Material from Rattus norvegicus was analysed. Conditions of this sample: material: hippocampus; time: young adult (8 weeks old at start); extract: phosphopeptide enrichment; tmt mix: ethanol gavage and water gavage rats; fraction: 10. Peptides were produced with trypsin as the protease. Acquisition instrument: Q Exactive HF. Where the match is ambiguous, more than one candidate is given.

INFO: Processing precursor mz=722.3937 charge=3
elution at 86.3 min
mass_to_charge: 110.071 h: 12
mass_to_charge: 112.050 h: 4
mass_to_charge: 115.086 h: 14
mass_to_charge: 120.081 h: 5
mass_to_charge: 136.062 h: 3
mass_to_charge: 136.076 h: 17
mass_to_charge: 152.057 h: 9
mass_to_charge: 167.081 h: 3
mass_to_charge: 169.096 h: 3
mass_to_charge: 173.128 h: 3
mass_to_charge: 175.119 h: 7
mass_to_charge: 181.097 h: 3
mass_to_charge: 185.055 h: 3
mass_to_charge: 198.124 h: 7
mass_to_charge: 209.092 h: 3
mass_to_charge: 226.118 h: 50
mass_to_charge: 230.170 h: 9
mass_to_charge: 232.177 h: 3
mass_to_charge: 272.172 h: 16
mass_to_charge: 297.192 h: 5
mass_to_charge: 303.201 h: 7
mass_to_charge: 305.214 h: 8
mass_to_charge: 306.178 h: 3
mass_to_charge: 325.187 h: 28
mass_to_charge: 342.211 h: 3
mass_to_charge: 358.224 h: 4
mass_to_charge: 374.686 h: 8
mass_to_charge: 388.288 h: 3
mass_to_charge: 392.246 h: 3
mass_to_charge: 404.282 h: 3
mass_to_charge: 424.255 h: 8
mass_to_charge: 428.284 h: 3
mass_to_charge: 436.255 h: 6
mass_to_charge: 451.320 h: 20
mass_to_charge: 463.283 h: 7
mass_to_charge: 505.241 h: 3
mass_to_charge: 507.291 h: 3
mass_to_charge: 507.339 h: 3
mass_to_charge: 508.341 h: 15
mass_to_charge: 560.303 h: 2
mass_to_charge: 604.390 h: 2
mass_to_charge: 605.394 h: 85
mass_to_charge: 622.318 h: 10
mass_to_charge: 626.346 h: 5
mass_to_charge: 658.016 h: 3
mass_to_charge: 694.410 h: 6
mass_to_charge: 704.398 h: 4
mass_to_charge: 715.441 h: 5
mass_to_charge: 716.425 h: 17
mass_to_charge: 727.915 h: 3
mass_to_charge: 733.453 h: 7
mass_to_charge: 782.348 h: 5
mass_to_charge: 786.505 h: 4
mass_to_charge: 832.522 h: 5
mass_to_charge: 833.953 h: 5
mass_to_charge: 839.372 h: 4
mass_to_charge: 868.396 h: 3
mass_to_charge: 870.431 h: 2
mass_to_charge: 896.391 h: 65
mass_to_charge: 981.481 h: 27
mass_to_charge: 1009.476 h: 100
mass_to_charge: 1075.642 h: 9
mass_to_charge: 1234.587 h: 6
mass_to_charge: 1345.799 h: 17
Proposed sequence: [+304.2071]-MADC[+57.0215]GGLPQVVQPGK[+304.2071]
Match probability: 99%
Molecular formula: C81[13C]14H159N21[15N]4O27S2 | Calculated mass: 2164.1630 Da | Explained intensity: 69% | Backbone bonds with an ion: 13 of 14 | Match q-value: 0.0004 | Neutral mass: 2164.159 Da
Matched peaks: 198.12 = int PQ-CO; 226.12 = int PQ; 303.20 = y3^2; 305.21 = tag ion; 325.19 = int PQV; 424.26 = int PQVV; 436.26 = b1; 451.32 = y1; 507.29 = b2; 508.34 = y2; 605.39 = y3; 622.32 = b3; 715.44 = y4-H2O; 716.43 = y4-NH3; 733.45 = y4; 782.35 = b4; 832.52 = y5; 839.37 = b5; 868.40 = a6; 896.39 = b6; 981.48 = a7; 1009.48 = b7; 1234.59 = b9